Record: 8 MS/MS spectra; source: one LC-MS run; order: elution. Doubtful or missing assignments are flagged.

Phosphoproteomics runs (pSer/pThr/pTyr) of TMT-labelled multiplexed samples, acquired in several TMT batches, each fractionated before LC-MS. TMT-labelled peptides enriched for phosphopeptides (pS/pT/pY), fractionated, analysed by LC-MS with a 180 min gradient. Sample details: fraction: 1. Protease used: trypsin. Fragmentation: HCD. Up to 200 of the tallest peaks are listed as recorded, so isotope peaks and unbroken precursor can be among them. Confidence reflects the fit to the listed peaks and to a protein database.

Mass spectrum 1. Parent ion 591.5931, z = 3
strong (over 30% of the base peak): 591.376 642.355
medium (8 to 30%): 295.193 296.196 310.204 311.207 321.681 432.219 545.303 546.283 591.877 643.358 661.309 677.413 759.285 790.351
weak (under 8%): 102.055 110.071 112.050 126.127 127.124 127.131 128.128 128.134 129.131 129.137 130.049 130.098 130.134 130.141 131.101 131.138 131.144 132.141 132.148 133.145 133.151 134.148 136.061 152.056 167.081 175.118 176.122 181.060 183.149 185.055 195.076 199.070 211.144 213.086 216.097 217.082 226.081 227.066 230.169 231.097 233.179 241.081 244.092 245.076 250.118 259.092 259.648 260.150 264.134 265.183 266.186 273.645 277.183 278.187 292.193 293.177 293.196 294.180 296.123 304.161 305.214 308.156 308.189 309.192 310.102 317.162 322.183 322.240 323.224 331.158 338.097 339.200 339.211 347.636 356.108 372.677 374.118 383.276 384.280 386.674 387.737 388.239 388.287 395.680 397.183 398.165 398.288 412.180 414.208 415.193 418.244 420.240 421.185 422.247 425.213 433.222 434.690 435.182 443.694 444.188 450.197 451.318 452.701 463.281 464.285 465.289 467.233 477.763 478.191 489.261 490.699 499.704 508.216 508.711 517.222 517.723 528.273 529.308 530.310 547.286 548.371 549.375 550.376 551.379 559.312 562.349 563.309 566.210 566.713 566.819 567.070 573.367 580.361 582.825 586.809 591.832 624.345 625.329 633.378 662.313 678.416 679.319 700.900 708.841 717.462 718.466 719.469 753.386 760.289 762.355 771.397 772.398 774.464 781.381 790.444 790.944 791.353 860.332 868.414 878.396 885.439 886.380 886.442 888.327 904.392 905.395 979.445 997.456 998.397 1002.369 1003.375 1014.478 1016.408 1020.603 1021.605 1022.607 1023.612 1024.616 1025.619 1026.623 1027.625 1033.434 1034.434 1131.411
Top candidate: (+304.21)-DS(+79.97)GDENEPIQER, 0.99
Elemental formula: C62[13C]7H111N18[15N]2O32P; Measured neutral mass: 1771.757 Da
Ion assignments:
y5: 642.355
b4-H3PO4: 661.309
y3: 432.219
y5^2: 321.681
y5 13C: 643.358
b3-H3PO4: 546.283
b4: 759.285
y4: 545.303
b5-H3PO4: 790.351
y6: 771.397
y1: 175.118
tag reporter: 127.131
Imm-E: 102.055
b5: 888.327
tag reporter: 133.151
tag reporter: 132.141
internal EN-H2O: 226.081
tag reporter: 131.138
tag reporter: 131.144
y7: 885.439
internal DE: 245.076
tag reporter: 132.148
tag reporter: 130.141
tag reporter: 130.134
internal EN: 244.092
y2: 304.161
b1: 420.240
tag reporter: 129.137
tag reporter: 129.131
tag reporter: 128.134
tag reporter: 128.128
internal PI-CO: 183.149
tag reporter: 126.127
tag reporter: 133.145
b6-H3PO4: 904.392
b6: 1002.369
tag reporter: 134.148
b7-H3PO4: 1033.434
y6-H2O: 753.386
b4-H3PO4 13C: 662.313
tag ion: 305.214
b2-H3PO4: 489.261
y5-NH3: 625.329
y5^2 13C: 322.183
tag reporter: 127.124
b7: 1131.411
y3-NH3: 415.193
y7-NH3: 868.414
y7 13C: 886.442
b4 13C: 760.289
y4-NH3: 528.273
y1 13C: 176.122
y3-H2O: 414.208
internal DE-H2O: 227.066
y6 13C: 772.398
y3 13C: 433.222
b5-H3PO4 13C: 791.353
internal EN-CO: 216.097
b6-H3PO4 13C: 905.395
internal PIQ: 339.200
b3-H3PO4 13C: 547.286
a5: 860.332
y8-NH3: 997.456
internal DE-CO: 217.082
y5-H2O: 624.345
internal PI: 211.144
b6 13C: 1003.375
y8: 1014.478
b7-H3PO4 13C: 1034.434

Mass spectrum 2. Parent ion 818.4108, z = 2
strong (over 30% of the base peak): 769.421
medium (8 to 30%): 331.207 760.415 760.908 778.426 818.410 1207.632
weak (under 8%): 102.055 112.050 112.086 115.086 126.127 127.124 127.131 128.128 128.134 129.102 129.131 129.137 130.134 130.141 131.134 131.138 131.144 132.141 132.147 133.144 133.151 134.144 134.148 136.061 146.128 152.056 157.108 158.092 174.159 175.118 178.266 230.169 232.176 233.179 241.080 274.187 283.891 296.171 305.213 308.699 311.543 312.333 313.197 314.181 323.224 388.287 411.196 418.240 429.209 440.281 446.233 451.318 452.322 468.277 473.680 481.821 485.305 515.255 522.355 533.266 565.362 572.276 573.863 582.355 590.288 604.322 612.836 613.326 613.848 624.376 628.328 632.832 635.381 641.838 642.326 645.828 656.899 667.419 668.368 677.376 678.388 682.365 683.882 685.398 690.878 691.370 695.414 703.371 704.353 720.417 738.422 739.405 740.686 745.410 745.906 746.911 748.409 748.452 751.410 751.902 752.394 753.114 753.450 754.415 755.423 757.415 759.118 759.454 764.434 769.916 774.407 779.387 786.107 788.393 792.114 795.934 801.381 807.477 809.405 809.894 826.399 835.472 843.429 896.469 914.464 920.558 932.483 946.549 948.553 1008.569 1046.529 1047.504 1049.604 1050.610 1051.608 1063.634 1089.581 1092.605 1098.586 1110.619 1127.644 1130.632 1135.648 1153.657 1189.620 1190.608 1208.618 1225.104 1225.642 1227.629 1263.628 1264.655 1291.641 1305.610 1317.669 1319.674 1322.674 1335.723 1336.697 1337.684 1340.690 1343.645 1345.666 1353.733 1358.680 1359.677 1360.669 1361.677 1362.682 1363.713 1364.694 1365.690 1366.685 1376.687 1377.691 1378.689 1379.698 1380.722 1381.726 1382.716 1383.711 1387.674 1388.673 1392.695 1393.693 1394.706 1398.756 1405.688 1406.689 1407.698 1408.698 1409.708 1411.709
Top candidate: (+304.21)-YRAS(+79.97)ALGSDGVR, 0.75
Measured neutral mass: 1634.807 Da
Ion assignments:
prec-H3PO4^2: 769.421
y3: 331.207
b9-H3PO4: 1207.632
prec^2: 818.410
tag reporter: 133.151
tag reporter: 131.138
prec-H3PO4^2 13C: 769.916
tag reporter: 128.134
y1: 175.118
tag reporter: 126.127
tag reporter: 132.147
tag reporter: 131.144
tag reporter: 134.148
tag reporter: 129.137
tag reporter: 127.124
tag reporter: 127.131
tag reporter: 129.131
tag reporter: 130.134
tag reporter: 132.141
tag reporter: 130.141
tag reporter: 128.128
b4-H3PO4: 764.434
y8: 774.407
y10-H3PO4: 914.464
tag ion: 305.213
b11-H3PO4: 1363.713
tag reporter: 133.144
prec-H2O^2: 809.405
b2: 624.376
b9: 1305.610
b9-H3PO4^2: 604.322
y6: 590.288
y9-H3PO4: 843.429
y7: 703.371
Imm-R-NH3: 112.086
b3: 695.414
b10-H3PO4^2: 632.832
prec-NH3^2: 809.894
b5-H3PO4: 835.472
a3: 667.419
b10-H3PO4: 1264.655
b1: 468.277
b6-H3PO4: 948.553
y1-H2O: 157.108
y1-NH3: 158.092
y2: 274.187
b11-H3PO4^2: 682.365
y3-NH3: 314.181
y6-H2O: 572.276
b8-H3PO4: 1092.605
b6: 1046.529
tag reporter: 131.134
y3-H2O: 313.197
y5: 533.266
b3-NH3: 678.388
y4-NH3: 429.209
y4: 446.233
a1: 440.281
tag reporter: 134.144
y5-H2O: 515.255

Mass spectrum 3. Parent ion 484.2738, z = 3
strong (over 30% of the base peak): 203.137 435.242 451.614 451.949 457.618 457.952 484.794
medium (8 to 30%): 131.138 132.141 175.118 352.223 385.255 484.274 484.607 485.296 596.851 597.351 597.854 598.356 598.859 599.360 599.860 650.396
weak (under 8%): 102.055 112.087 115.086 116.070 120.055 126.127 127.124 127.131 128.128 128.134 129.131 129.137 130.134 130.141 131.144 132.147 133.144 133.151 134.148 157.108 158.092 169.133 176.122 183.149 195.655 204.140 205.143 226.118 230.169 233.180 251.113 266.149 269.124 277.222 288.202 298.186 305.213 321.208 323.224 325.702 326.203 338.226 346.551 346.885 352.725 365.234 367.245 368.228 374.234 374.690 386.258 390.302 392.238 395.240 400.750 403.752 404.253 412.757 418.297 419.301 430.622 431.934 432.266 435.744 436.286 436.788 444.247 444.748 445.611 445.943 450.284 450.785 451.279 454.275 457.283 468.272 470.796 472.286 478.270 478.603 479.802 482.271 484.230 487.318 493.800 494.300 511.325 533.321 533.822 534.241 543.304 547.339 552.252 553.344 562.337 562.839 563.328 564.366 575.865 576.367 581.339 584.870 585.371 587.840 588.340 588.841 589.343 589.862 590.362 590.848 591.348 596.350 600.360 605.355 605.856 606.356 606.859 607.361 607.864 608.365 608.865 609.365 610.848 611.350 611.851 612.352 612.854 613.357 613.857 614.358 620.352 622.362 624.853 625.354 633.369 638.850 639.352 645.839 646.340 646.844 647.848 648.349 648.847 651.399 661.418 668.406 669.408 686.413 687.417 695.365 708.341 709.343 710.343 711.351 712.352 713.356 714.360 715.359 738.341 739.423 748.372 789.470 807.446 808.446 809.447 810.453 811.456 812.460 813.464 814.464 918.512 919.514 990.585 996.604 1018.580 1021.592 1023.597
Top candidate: (+304.21)-IERPVS(+79.97)PLR, 0.99
Elemental formula: C55[13C]7H109N16[15N]2O19P; Measured neutral mass: 1449.800 Da
Ion assignments:
prec-H3PO4^3: 451.614
prec-H3PO4^3 13C: 451.949
prec^3: 484.274
y3: 385.255
y1: 175.118
prec^3 13C: 484.607
y6-H3PO4: 650.396
b3^2: 352.223
tag reporter: 132.141
tag reporter: 131.138
tag reporter: 127.131
tag reporter: 133.151
tag reporter: 130.134
tag reporter: 130.141
tag reporter: 131.144
tag reporter: 127.124
b1: 418.297
tag reporter: 134.148
tag reporter: 126.127
tag reporter: 129.137
tag reporter: 132.147
tag reporter: 128.128
tag reporter: 128.134
tag reporter: 129.131
b3-NH3: 686.413
tag reporter: 133.144
b2: 547.339
b8-H3PO4^2: 589.862
y4-H3PO4: 454.275
b5^2: 450.284
y6-H3PO4 13C: 651.399
b7-H3PO4^2: 533.321
b3^2 13C: 352.725
b8-H3PO4^2 13C: 590.362
y1-NH3: 158.092
Imm-R-NH3: 112.087
y7-H3PO4^2: 403.752
y3 13C: 386.258
y6-H3PO4^2: 325.702
y5-H3PO4: 553.344
y3-NH3: 368.228
tag ion: 305.213
b5^2 13C: 450.785
prec-H2O^3: 478.270
y6^2: 374.690
y6: 748.372
prec-H2O^3 13C: 478.603
b8^2: 638.850
a1: 390.302
y3-H2O: 367.245
y4-H2O: 534.241
b7-H3PO4^2 13C: 533.822
y1 13C: 176.122
y4: 552.252
b3-NH3 13C: 687.417
y2: 288.202
b8^2 13C: 639.352
y6-H3PO4^2 13C: 326.203
y7-H3PO4^2 13C: 404.253
y1-H2O: 157.108
b4-NH3^2: 392.238
Imm-E: 102.055
b4^2: 400.750
internal ERPV: 482.271
b1 13C: 419.301
y8-H3PO4^2: 468.272

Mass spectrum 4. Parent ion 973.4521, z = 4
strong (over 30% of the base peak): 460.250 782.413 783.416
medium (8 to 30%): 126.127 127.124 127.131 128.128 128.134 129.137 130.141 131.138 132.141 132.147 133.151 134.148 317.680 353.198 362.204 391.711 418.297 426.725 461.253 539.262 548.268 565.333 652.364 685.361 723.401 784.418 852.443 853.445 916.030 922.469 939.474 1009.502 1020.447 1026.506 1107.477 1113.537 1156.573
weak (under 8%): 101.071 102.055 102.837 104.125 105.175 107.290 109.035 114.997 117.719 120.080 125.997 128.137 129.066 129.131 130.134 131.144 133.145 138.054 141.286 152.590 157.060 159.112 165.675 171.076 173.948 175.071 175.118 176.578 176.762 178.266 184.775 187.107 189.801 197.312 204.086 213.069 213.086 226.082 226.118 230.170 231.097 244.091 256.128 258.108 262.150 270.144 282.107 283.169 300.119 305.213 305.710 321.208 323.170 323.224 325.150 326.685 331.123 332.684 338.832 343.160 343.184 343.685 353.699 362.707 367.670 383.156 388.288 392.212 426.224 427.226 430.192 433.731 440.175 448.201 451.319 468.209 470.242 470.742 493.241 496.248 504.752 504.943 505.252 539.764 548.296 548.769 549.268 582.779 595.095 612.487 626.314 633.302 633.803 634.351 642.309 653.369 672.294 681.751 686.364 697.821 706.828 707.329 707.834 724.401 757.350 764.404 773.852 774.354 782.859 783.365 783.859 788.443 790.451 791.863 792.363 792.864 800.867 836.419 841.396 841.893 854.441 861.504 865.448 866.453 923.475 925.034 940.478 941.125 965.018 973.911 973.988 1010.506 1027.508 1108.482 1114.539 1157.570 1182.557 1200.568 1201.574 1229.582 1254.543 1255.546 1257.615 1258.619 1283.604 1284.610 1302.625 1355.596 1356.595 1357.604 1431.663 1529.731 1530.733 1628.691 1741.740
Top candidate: (+304.21)-IM(+15.99)SAESSSSTETSVVSSSSVSNATFSGT(+79.97)PPQPTSR, 0.98
Elemental formula: C150[13C]7H258N41[15N]2O67PS; Measured neutral mass: 3889.779 Da
Ion assignments:
y7: 782.413
y7 13C: 783.416
y4: 460.250
b5: 852.443
tag reporter: 133.151
y7^2: 391.711
y10-H3PO4: 1009.502
tag reporter: 131.138
b4: 723.401
y6: 685.361
tag reporter: 128.134
y7 13C2: 784.418
b1: 418.297
tag reporter: 129.137
b7: 1026.506
b6: 939.474
tag reporter: 132.141
tag reporter: 132.147
b5 13C: 853.445
tag reporter: 126.127
tag reporter: 134.148
y9-H3PO4: 922.469
tag reporter: 130.141
b8: 1113.537
tag reporter: 127.124
y10: 1107.477
b2: 565.333
y4 13C: 461.253
tag reporter: 127.131
tag reporter: 128.128
y11-H3PO4: 1156.573
b3: 652.364
y9: 1020.447
tag reporter: 130.134
y10-H3PO4 13C: 1010.506
y7^2 13C: 392.212
y12-H3PO4: 1257.615
b8 13C: 1114.539
y10-H3PO4^2: 505.252
tag reporter: 131.144
y15-H3PO4 13C: 1530.733
y11-H3PO4 13C: 1157.570
y8-H3PO4: 865.448
b6 13C: 940.478
tag ion: 305.213
b4 13C: 724.401
y10 13C: 1108.482
y1: 175.118
y9-H3PO4 13C: 923.475
internal TE: 231.097
b5-CH4SO: 788.443
b9: 1200.568
tag reporter: 133.145
y6^2: 343.184
b9 13C: 1201.574
y11: 1254.543
b5 13C2: 854.441
internal SV: 187.107
b3 13C: 653.369
y12-H3PO4 13C: 1258.619
b7 13C: 1027.508
internal PQ: 226.118
y8-H3PO4 13C: 866.453
y15-H3PO4: 1529.731
b10-H2O: 1283.604
b9-H2O: 1182.557
internal SS-H2O: 157.060
y12: 1355.596
tag reporter: 129.131
y2: 262.150
y6^2 13C: 343.685
internal SV-CO: 159.112
internal PPQ: 323.170
y11 13C: 1255.546
y6 13C: 686.364
Imm-E: 102.055
y7-H2O: 764.404
b3-H2O: 634.351
b10-H2O 13C: 1284.610
internal TE-H2O: 213.086
Imm-F: 120.080
tag reporter: 128.137
internal SS: 175.071
Imm-Q: 101.071

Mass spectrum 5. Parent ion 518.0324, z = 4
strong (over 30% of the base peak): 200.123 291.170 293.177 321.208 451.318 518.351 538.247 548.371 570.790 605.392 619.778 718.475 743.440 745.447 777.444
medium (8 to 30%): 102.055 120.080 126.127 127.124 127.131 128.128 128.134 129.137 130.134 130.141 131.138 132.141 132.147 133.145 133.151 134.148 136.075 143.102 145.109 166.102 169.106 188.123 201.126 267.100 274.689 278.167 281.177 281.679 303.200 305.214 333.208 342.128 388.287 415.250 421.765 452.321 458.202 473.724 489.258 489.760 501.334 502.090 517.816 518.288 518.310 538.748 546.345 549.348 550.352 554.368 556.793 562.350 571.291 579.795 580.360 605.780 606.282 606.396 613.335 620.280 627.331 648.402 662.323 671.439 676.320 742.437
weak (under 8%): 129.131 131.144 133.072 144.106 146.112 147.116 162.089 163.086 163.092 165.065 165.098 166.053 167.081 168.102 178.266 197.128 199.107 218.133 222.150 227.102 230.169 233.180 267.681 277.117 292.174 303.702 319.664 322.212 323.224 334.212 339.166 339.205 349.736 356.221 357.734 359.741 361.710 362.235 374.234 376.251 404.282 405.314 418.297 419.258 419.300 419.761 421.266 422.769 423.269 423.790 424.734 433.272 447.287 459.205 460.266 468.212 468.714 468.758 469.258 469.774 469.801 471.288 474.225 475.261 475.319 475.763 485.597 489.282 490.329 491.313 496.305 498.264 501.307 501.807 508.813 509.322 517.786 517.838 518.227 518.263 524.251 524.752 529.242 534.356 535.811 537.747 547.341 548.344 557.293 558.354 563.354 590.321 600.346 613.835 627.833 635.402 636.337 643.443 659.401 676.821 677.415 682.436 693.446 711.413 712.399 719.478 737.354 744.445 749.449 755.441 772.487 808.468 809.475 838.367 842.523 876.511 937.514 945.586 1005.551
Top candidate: unassigned
Measured neutral mass: 2068.100 Da

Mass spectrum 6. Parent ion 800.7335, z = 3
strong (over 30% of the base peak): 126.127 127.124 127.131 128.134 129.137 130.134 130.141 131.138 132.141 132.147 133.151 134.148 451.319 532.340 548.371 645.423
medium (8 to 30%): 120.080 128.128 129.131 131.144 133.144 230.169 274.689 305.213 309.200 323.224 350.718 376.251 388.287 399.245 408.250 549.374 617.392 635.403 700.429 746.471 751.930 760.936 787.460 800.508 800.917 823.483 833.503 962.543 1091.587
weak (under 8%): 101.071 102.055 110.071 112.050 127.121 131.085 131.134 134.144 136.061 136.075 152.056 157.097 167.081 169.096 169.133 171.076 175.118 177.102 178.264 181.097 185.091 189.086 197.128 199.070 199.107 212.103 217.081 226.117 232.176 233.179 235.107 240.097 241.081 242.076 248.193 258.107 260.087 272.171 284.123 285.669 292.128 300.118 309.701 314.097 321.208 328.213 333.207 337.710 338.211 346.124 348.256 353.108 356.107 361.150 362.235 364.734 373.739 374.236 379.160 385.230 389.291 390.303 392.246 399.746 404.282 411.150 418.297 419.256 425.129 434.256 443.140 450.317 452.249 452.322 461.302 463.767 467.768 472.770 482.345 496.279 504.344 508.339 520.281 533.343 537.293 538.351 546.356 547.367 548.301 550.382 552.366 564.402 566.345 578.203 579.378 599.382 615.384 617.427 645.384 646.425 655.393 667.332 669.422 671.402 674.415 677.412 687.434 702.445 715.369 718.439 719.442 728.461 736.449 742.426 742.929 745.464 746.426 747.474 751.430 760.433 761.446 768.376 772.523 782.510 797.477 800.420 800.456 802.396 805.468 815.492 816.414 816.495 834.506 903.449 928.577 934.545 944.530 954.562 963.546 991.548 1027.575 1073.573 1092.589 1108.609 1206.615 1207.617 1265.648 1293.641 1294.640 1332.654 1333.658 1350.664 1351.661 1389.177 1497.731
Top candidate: (+304.21)-GGLLTSEEDSGFS(+79.97)TSPK(+304.21), 0.90
Elemental formula: C88[13C]14H165N20[15N]4O39P; Measured neutral mass: 2399.179 Da
Ion assignments:
y2: 548.371
y1: 451.319
tag reporter: 131.138
tag reporter: 129.137
b4: 645.423
tag reporter: 133.151
tag reporter: 134.148
tag reporter: 128.134
tag reporter: 126.127
tag reporter: 127.124
tag reporter: 132.141
tag reporter: 130.134
b3: 532.340
tag reporter: 130.141
tag reporter: 127.131
tag reporter: 132.147
tag reporter: 128.128
b5: 746.471
tag ion: 305.213
tag reporter: 133.144
tag reporter: 131.144
b7: 962.543
y3-H2O: 617.392
Imm-F: 120.080
b8: 1091.587
y2^2: 274.689
tag reporter: 129.131
y2 13C: 549.374
y3-H2O^2: 309.200
b6: 833.503
y3: 635.403
b2: 419.256
b6-H2O: 815.492
b11: 1350.664
y1 13C: 452.322
b9: 1206.615
y4: 736.449
b5-H2O: 728.461
b4 13C: 646.425
Imm-E: 102.055
b8 13C: 1092.589
internal SE: 217.081
y5-H3PO4: 805.468
b7-H2O: 944.530
internal SE-H2O: 199.070
b1: 362.235
internal TS-H2O: 171.076
y4-H2O: 718.439
a3: 504.344
b7 13C: 963.546
b5 13C: 747.474
b10: 1293.641
b11-H2O: 1332.654
internal SP-H2O: 167.081
b3 13C: 533.343
internal TS: 189.086
internal DSG-H2O: 242.076
b6 13C: 834.506
b8-H2O: 1073.573
y5: 903.449
b12: 1497.731
b9 13C: 1207.617
internal DSG: 260.087
internal SP: 185.091
a7: 934.545
internal SP-CO: 157.097
a10: 1265.648
tag reporter: 131.134
tag reporter: 127.121
internal SEE: 346.124
b11 13C: 1351.661
y4-H2O 13C: 719.442
internal SGF: 292.128
y3-H2O^2 13C: 309.701
b10 13C: 1294.640
b6-H2O 13C: 816.495
a4: 617.427
b11-H2O 13C: 1333.658
tag reporter: 134.144
y2 13C2: 550.382

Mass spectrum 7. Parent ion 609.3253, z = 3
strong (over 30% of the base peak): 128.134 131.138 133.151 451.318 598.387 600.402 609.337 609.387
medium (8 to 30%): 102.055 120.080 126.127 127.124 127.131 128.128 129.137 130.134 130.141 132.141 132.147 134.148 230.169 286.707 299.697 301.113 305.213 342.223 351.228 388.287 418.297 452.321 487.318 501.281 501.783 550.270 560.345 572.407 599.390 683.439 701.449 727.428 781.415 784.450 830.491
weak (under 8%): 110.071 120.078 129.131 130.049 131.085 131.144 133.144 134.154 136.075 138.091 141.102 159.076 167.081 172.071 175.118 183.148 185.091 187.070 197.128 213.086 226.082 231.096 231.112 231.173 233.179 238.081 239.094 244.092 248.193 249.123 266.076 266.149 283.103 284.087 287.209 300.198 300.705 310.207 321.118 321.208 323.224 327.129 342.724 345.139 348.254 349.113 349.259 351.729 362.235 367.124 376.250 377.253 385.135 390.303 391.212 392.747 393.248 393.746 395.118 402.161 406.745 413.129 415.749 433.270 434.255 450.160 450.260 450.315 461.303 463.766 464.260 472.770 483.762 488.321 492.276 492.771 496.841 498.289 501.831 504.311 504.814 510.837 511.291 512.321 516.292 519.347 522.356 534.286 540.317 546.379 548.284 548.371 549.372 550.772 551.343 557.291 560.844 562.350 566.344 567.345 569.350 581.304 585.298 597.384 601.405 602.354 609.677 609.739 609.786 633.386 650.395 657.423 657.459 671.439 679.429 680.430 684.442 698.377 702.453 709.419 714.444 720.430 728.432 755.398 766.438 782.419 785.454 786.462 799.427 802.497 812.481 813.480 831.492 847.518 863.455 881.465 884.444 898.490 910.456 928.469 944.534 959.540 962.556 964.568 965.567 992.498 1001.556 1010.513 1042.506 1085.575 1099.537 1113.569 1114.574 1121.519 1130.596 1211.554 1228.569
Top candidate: (+304.21)-LS(+79.97)ITENGEFK(+304.21), 0.99
Elemental formula: C66[13C]14H131N14[15N]4O27P; Measured neutral mass: 1824.954 Da
Ion assignments:
y1: 451.318
y2: 598.387
tag reporter: 133.151
b3-H3PO4: 600.402
tag reporter: 131.138
tag reporter: 128.134
Imm-F: 120.080
tag reporter: 127.124
y2 13C: 599.390
tag reporter: 134.148
b4-H3PO4: 701.449
b4-H2O: 781.415
tag reporter: 128.128
b1: 418.297
b5-H3PO4: 830.491
b2-H3PO4: 487.318
tag reporter: 132.141
tag reporter: 130.141
tag reporter: 126.127
y4: 784.450
tag ion: 305.213
tag reporter: 130.134
tag reporter: 129.137
y1 13C: 452.321
Imm-E: 102.055
tag reporter: 127.131
y3: 727.428
tag reporter: 132.147
internal ENG: 301.113
y2^2: 299.697
b3-H3PO4 13C: 601.405
tag reporter: 133.144
tag reporter: 131.144
internal NG: 172.071
internal GE: 187.070
y5: 898.490
internal ENG-H2O: 283.103
b6-H3PO4: 944.534
b5-H3PO4 13C: 831.492
b8-H3PO4: 1130.596
tag reporter: 129.131
internal TE: 231.096
y3-H2O: 709.419
b5: 928.469
y5-NH3: 881.465
b7-H3PO4: 1001.556
a1: 390.303
internal EN-H2O: 226.082
y4 13C: 785.454
internal TE-H2O: 213.086
b4-H3PO4 13C: 702.453
internal EN: 244.092
y4 13C2: 786.462
y2^2 13C: 300.198
y4-H2O: 766.438
b5-H2O: 910.456
internal TENG: 402.161
b8-NH3: 1211.554
b6: 1042.506
b2-H3PO4 13C: 488.321
b8: 1228.569
b4-H2O 13C: 782.419
internal GE-CO: 159.076
y3 13C: 728.432
internal TEN: 345.139
tag reporter: 134.154
y6-NH3: 1010.513
b3: 698.377
b4: 799.427
internal TEN-H2O: 327.129
b7: 1099.537
b2: 585.298

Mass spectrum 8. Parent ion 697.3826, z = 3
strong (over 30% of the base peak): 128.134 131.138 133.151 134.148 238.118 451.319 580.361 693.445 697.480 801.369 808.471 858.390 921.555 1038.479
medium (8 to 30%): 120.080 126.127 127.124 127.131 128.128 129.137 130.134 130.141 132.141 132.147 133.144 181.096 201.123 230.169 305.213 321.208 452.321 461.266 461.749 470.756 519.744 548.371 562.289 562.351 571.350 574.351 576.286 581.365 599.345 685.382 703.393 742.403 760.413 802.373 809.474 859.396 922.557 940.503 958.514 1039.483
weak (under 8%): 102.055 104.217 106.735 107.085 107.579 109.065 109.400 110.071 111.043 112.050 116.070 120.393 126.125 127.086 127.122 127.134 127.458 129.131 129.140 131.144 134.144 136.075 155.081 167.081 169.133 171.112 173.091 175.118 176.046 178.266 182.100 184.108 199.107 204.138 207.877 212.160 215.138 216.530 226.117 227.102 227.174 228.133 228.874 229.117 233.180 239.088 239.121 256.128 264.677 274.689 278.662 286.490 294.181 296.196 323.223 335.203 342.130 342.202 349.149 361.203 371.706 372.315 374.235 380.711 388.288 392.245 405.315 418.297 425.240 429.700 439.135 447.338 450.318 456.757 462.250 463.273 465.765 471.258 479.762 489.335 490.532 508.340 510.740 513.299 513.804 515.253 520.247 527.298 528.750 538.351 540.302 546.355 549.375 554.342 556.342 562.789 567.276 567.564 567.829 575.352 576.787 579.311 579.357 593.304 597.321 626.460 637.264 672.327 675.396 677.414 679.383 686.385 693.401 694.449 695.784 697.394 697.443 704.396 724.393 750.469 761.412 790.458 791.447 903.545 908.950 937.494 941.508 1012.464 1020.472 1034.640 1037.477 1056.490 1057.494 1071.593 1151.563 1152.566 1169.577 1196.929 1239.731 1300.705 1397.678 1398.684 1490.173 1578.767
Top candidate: (+304.21)-SS(+79.97)LEGPTILDIEK(+304.21), 0.95; or (+304.21)-S(+79.97)SLEGPTILDIEK(+304.21), 0.05
Localization is not certain.
Elemental formula: C77[13C]14H155N16[15N]4O32P; Measured neutral mass: 2089.126 Da
Ion assignments, taking the likeliest candidate:
y1: 451.319
y2: 580.361
y4: 808.471
b4: 801.369
b7-H2O: 1038.479
internal GPT-H2O: 238.118
tag reporter: 128.134
b5: 858.390
tag reporter: 131.138
tag reporter: 134.148
tag reporter: 133.151
y3: 693.445
y5: 921.555
b5-H3PO4: 760.413
b4-H3PO4: 703.393
tag reporter: 128.128
tag reporter: 127.124
b3-H3PO4: 574.351
tag reporter: 126.127
tag ion: 305.213
tag reporter: 132.141
internal PT-H2O: 181.096
b7-H2O 13C: 1039.483
tag reporter: 129.137
tag reporter: 127.131
y2 13C: 581.365
tag reporter: 130.141
tag reporter: 130.134
tag reporter: 133.144
tag reporter: 132.147
y1 13C: 452.321
b4 13C: 802.373
y4 13C: 809.474
y5 13C: 922.557
y2-H2O: 562.351
b7-H3PO4: 958.514
internal LD-CO: 201.123
b5 13C: 859.396
b2-H3PO4: 461.266
internal PT-CO: 171.112
y3 13C: 694.449
internal GPT: 256.128
internal ILD: 342.202
internal LD: 229.117
b7: 1056.490
tag reporter: 129.131
b8-H2O: 1151.563
internal PTILD: 540.302
tag reporter: 131.144
b10: 1397.678
internal PT: 199.107
b5-H3PO4 13C: 761.412
y4-H2O: 790.458
internal GP: 155.081
Imm-E: 102.055
b7 13C: 1057.494
y5-H2O: 903.545
b4-H3PO4 13C: 704.396
b1: 392.245
b10 13C: 1398.684
internal GP-CO: 127.086
b8-H2O 13C: 1152.566
b3-H3PO4 13C: 575.352
y6: 1034.640
internal IL: 227.174
internal GPT-H2O 13C: 239.121
b8: 1169.577
b8-H3PO4: 1071.593
tag reporter: 127.134
internal TI: 215.138
b3: 672.327
y4-NH3: 791.447
tag reporter: 129.140
internal PT-H2O 13C: 182.100
tag reporter: 134.144
tag reporter: 127.122
tag reporter: 126.125